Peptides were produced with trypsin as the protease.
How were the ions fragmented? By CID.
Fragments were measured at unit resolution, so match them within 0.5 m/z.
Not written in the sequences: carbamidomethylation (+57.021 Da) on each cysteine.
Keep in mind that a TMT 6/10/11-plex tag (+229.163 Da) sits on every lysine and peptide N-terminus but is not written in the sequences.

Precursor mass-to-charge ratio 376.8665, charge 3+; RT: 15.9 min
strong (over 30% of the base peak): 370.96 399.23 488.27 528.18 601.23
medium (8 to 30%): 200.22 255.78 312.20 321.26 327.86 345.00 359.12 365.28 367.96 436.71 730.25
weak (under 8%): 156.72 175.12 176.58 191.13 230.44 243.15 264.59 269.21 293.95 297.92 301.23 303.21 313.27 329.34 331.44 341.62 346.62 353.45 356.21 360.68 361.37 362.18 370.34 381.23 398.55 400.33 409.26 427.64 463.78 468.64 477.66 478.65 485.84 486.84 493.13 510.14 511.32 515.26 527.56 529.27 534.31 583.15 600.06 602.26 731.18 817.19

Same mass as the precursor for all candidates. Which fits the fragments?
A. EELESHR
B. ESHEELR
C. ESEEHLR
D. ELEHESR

A; EELESHR.

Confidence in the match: very strong
Annotation: y1+ +R (175.12); y2+ +H (312.20); y2++ (156.72); y3+ +S (399.23); y3++ (200.22); y4+ +E (528.18); y4++ (264.59); y5++ +L (321.26); b1+ +E (359.12); b2+ +E (488.27); b3+ +L (601.23); b4+ +E (730.25); b6++ +SH (477.66); y4-H2O++ (255.78); prec-H2O+++ (370.96); y4+ 13C (529.27); b3+ 13C (602.26); b4+ 13C (731.18)